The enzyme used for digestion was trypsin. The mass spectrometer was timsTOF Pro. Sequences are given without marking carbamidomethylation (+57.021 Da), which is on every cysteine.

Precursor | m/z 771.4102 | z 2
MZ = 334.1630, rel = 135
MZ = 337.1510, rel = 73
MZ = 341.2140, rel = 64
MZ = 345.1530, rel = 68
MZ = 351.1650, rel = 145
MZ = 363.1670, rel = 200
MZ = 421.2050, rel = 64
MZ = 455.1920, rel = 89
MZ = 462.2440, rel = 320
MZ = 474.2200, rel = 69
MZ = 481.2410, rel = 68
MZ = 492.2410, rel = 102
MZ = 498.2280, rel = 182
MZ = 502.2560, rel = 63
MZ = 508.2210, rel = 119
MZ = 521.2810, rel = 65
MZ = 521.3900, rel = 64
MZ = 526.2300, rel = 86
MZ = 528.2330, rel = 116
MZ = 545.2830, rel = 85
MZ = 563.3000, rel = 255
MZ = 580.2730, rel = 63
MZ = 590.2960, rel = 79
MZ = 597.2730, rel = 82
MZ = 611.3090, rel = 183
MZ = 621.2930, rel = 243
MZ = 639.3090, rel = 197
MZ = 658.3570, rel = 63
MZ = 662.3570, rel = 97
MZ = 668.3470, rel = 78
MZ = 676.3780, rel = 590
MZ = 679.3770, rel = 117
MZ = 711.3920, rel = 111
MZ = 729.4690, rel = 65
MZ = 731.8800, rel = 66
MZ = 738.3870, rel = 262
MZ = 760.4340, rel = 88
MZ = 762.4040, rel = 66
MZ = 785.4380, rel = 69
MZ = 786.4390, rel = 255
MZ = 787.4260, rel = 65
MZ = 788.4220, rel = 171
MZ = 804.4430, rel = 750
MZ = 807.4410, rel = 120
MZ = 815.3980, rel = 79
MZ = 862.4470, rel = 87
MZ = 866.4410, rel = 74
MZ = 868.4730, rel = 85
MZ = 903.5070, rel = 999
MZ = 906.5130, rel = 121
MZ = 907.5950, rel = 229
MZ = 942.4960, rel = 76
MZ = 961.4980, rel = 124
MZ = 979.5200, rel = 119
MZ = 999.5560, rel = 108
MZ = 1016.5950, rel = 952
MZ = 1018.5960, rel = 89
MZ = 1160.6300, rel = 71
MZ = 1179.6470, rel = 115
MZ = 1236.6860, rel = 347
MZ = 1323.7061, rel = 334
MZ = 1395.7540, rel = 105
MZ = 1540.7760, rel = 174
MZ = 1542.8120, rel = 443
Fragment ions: y5 at 563.30 | y6 +L at 676.38 | y7 +Q at 804.44 | y8 +V at 903.51 | y9 +L at 1016.60 | y10 +Y at 1179.65 | y11 +G at 1236.69 | y12 +S at 1323.71 | y12^2+ at 662.36 | b4 at 363.17 | b5 +Y at 526.23 | b6 +L at 639.31 | b7 +V at 738.39 | b8 +Q at 866.44 | b9 +L at 979.52 | y5-H2O at 545.28 | y7-H2O at 786.44 | y7-NH3 at 787.43 | y9-NH3 at 999.56 | b4-H2O at 345.15 | b5-H2O at 508.22 | b6-H2O at 621.29 | b9-H2O at 961.50 | p-H2O^2+ at 762.40 | internal-LVQ at 341.21 | internal-SGYL at 421.21
Sequences that fit:
* FASGYLVQLTSDIK (99%)
Modifications: none | Calculated monoisotopic mass: 1540.8137 Da | Intensity explained: 60% | Backbone bonds with an ion: 8 of 13 | Neutral mass: 1540.806 Da